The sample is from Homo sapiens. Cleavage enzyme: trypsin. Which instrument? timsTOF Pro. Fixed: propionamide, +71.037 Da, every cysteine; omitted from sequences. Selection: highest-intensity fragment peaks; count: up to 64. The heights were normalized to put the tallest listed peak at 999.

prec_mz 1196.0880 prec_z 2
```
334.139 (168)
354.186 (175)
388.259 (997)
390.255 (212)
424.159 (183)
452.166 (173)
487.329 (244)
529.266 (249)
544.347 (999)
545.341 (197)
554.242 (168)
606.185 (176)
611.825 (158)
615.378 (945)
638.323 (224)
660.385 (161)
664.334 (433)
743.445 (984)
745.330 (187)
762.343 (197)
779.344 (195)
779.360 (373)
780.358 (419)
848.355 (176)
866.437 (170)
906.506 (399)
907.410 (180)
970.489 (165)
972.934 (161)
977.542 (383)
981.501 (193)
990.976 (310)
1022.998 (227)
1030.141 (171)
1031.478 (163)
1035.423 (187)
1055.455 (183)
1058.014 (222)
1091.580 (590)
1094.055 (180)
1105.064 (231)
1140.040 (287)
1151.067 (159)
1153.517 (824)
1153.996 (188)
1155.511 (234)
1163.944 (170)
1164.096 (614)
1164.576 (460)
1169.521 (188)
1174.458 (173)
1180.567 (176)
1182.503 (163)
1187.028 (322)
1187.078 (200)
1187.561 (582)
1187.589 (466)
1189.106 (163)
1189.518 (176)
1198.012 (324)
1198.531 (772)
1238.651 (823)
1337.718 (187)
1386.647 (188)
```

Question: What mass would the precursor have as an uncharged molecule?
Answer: Subtract 1.00728 from the m/z and multiply the result by 2: 2390.161 Da.

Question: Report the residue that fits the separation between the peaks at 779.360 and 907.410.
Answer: Subtraction gives 128.050, which matches the residue mass of glutamine (Q) (128.059).

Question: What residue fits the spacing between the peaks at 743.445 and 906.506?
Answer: The difference is 163.061, which corresponds to tyrosine (Y), residue mass 163.063.

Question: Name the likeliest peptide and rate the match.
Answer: IYASQTDQM[Oxidation]VFNAYQAGVGALK
Confidence: 99%

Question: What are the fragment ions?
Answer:
mz,ion
388.259,y4
487.329,y5
544.347,y6
615.378,y7
743.445,y8
906.506,y9
977.542,y10
1091.580,y11
1238.651,y12
1337.718,y13
1058.014,y20++
664.334,b6
779.360,b7
907.410,b8
1153.517,b10
762.343,b7-NH3
1164.096,precursor-CH4SO++
1187.078,precursor-H2O++
1187.561,precursor-NH3++
1187.589,precursor-H2O++ M+1

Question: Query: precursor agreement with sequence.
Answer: The m/z should be 1196.0861 in theory, so the error is +1.6 ppm.